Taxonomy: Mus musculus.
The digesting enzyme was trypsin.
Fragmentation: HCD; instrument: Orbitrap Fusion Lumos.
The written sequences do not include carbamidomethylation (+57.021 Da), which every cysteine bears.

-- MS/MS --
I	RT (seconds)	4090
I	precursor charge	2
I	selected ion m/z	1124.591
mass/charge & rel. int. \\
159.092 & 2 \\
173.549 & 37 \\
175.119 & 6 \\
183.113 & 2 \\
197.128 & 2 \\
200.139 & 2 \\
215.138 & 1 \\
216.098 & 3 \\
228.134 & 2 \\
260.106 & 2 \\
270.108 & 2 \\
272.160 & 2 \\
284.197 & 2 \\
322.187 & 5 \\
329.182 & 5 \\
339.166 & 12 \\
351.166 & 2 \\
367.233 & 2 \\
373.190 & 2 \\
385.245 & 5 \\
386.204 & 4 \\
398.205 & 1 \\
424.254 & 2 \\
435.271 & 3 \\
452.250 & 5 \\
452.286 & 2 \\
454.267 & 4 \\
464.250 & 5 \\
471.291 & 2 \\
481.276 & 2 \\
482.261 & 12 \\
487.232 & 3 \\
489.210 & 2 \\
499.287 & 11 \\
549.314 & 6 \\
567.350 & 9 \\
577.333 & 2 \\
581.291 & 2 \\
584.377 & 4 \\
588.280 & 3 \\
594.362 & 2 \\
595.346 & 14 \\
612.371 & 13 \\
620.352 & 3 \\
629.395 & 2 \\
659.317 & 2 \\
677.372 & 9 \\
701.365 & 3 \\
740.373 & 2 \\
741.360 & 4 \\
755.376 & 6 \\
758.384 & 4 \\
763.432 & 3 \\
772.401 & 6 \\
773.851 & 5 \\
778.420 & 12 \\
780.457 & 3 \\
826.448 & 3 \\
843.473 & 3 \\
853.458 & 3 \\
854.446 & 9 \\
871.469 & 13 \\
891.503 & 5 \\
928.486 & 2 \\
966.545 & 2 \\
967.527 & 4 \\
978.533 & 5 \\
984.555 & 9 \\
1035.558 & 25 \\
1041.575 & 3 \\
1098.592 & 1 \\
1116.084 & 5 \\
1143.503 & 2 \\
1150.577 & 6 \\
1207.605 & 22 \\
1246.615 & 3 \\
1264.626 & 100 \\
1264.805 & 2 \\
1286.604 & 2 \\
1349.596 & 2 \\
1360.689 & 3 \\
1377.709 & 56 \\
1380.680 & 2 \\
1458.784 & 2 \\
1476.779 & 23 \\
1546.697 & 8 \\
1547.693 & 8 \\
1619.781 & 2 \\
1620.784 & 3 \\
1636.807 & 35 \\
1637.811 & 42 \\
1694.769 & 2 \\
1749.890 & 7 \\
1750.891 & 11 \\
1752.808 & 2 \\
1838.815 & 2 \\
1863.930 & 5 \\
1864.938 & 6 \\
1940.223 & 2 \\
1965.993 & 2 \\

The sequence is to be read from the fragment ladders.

Taking the precursor at m/z 1124.591 with its charge of 2+, we get a neutral mass of 2247.167 Da.

y ions: C-terminus first, starting mass water plus a proton (19.018):
y1 175.119: +156.101 = R
y2 322.187: +147.068 = F
y3 435.271: +113.084 = L/I
y4 549.314: +114.043 = N
y5 620.352: +71.038 = A
y6 677.372: +57.020 = G
y7 778.420: +101.048 = T
y8 891.503: +113.083 = L/I
y9 978.533: +87.030 = S
y10 1035.558: +57.025 = G
y11 1150.577: +115.019 = D
y12 1207.605: +57.028 = G
y13 1264.626: +57.021 = G
y14 1377.709: +113.083 = L/I
y15 1476.779: +99.070 = V
y16 1636.807: +160.028 = C(+57.02)
y17 1749.890: +113.083 = L/I
y18 1863.930: +114.040 = N
MH+ exceeds the last y ion by 384.24, corresponding to an open gap

Here is the b series, read from the N-terminus and starting from a proton (1.007):
b ion 284.197: +283.190 = an open gap
b ion 385.245: +101.048 = T
b ion 499.287: +114.042 = N
b ion 612.371: +113.084 = L/I
b ion 772.401: +160.030 = C(+57.02)
b ion 871.469: +99.068 = V
b ion 984.555: +113.086 = L/I
b ion 1041.575: +57.020 = G
b ion 1098.592: +57.017 = G

Putting the steps together: [283.190 Da]TNLCVLGGDGSLTGANLFR. This is not a full sequence. Any L could be I.

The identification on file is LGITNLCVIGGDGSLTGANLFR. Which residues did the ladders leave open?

Gap 283.190 -> LGI (283.190)
Peptide mass: 2247.168 Da (calculated).

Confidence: secure, 99%
Fragment assignments:
175.119: y_1
322.187: y_2
435.271: y_3
549.314: y_4
620.352: y_5
677.372: y_6
778.420: y_7
891.503: y_8
978.533: y_9
1035.558: y_10
1150.577: y_11
1207.605: y_12
1264.626: y_13
1377.709: y_14
1476.779: y_15
1636.807: y_16
1749.890: y_17
1863.930: y_18
284.197: b_3
385.245: b_4
499.287: b_5
612.371: b_6
772.401: b_7
871.469: b_8
984.555: b_9
1041.575: b_10
1098.592: b_11
1246.615: y_13-H2O
1360.689: y_14-NH3
1619.781: y_16-NH3
367.233: b_4-H2O
481.276: b_5-H2O
482.261: b_5-NH3
594.362: b_6-H2O
595.346: b_6-NH3
755.376: b_7-NH3
853.458: b_8-H2O
854.446: b_8-NH3
966.545: b_9-H2O
967.527: b_9-NH3
471.291: a_5
584.377: a_6
843.473: a_8
1116.084: precursor-NH3++
197.128: IT-H2O internal
200.139: NL-CO internal
215.138: IT internal
216.098: TN internal
228.134: NL internal
260.106: CV internal
272.160: GIT internal
329.182: ITN internal
373.190: LCV internal
386.204: GITN internal
487.232: NLCV internal
489.210: TNLC internal
1620.784: y_16-NH3 isotope
1637.811: y_16 isotope
1750.891: y_17 isotope
1864.938: y_18 isotope